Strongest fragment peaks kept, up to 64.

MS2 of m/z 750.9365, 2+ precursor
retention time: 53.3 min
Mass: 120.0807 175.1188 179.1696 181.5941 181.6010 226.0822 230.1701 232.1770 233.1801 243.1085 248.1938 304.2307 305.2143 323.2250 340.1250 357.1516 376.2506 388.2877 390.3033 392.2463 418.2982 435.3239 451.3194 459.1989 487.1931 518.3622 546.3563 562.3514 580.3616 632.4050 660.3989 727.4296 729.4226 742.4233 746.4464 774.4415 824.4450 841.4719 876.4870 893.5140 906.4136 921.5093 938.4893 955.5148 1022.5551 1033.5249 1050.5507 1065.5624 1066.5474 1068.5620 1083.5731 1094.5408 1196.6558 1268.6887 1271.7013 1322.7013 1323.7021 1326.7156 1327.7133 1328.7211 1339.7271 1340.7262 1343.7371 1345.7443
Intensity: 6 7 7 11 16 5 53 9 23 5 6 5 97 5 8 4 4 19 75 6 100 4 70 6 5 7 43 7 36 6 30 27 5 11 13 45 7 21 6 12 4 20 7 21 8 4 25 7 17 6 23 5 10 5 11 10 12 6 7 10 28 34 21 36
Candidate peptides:
- [TMTpro]-IQNNFEK[TMTpro] (0.99)
PTMs: a TMTpro tag on the N-terminus and a TMTpro tag on K7
Chemical formula: C55[13C]14H111N13[15N]4O19
Mass error: -0.6 ppm
Share of listed intensity explained: 65%
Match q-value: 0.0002
Species: Mus musculus
Measured neutral mass: 1499.858 Da
Ion assignments: 418.2982 b1; 305.2143 cleaved tag; 390.3033 a1; 451.3194 y1; 774.4415 b4; 546.3563 b2; 580.3616 y2; 660.3989 b3; 727.4296 y3; 1050.5507 b6; 1083.5731 y6; 841.4719 y4; 955.5148 y5; 921.5093 b5; 1066.5474 y6-NH3; 746.4464 a4; 893.5140 a5; 742.4233 p-NH3++; 1022.5551 a6; 1065.5624 y6-H2O; 518.3622 a2; 562.3514 y2-H2O; 938.4893 y5-NH3; 824.4450 y4-NH3; 632.4050 a3; 120.0807 imm(F); 243.1085 internal QN; 357.1516 internal QNN; 1033.5249 b6-NH3

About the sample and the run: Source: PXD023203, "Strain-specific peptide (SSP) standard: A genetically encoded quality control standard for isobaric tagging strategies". The biological material was derived from Mus musculus. Conditions of this sample: material: liver; mixed channels: liver from 8 mouse strains (129S1/SvImJ, A/J, C57BL/6J, CAST/EiJ, NOD/ShiLtJ, NZO/HlLtJ, PWK/PhJ, WSB/EiJ). Enzyme: trypsin. Spectra were recorded on Orbitrap Eclipse using HCD fragmentation.